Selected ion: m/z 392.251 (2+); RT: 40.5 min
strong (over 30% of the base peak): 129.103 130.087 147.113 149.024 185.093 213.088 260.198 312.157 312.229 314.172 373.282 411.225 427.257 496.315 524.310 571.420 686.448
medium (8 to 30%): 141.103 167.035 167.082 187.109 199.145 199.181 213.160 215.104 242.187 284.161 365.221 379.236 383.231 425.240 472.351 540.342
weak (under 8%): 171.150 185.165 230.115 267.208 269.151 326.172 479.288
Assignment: PDVVLIK - moderate, 75%; or PDVVLLK - very weak, 15%
Neutral mass: 782.487 Da
Interpreted peaks under the best match: 147.113 [y1], 260.198 [y2], 373.282 [y3], 472.351 [y4], 571.420 [y5], 686.448 [y6], 213.088 [b2], 312.157 [b3], 411.225 [b4], 524.310 [b5], 129.103 [y1-H2O], 130.087 [y1-NH3], 242.187 [y2-H2O], 185.093 [a2], 284.161 [a3], 383.231 [a4], 496.315 [a5], 171.150 [VV-CO internal], 185.165 [VL-CO internal], 187.109 [DV-CO internal], 199.145 [VV internal], 213.160 [VL internal], 215.104 [DV internal], 312.229 [VVL internal], 314.172 [DVV internal], 427.257 [DVVL internal]

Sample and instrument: The biological source of the sample is Homo sapiens. Method used for fragmentation: HCD.